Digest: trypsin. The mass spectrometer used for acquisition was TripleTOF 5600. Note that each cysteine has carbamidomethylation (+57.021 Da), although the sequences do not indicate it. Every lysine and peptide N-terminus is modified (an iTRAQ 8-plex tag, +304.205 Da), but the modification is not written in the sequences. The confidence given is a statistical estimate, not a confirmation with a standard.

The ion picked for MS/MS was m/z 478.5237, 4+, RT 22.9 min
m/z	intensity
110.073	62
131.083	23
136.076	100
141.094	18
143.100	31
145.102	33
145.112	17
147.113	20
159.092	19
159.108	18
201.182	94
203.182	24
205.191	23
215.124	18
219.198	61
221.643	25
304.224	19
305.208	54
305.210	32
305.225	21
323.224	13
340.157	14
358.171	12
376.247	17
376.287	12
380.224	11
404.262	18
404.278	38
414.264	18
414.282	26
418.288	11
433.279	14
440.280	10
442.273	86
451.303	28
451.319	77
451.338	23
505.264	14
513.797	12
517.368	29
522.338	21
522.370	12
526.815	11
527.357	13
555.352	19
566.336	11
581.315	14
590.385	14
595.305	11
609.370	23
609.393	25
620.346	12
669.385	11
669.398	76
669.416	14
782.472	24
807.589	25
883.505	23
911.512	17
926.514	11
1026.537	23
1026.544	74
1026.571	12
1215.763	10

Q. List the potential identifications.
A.
- HINLEDYISAK 99%

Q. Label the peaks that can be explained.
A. 110.073 -> H immonium, 136.076 -> Y immonium, 221.643 -> b1 2+, 305.210 -> whole tag, 414.282 -> a1, 442.273 -> b1, 451.319 -> y1, 505.264 -> b6-NH3 2+, 527.357 -> a2, 555.352 -> b2, 595.305 -> b7 2+, 609.393 -> y3, 669.398 -> b3, 782.472 -> b4, 911.512 -> b5, 1026.544 -> b6

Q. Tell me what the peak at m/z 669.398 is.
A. m/z: 669.398 | Ion: b3 | Description: the first 3 residues (HIN), charge 1+

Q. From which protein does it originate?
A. Amidase domain-containing protein (Ahy_B03g062391, A0A444ZUG5), residues 269 to 279.

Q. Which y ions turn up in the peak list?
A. y1 and y3.

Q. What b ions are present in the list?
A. b1, b2, b3, b4, b5, b6 and b7.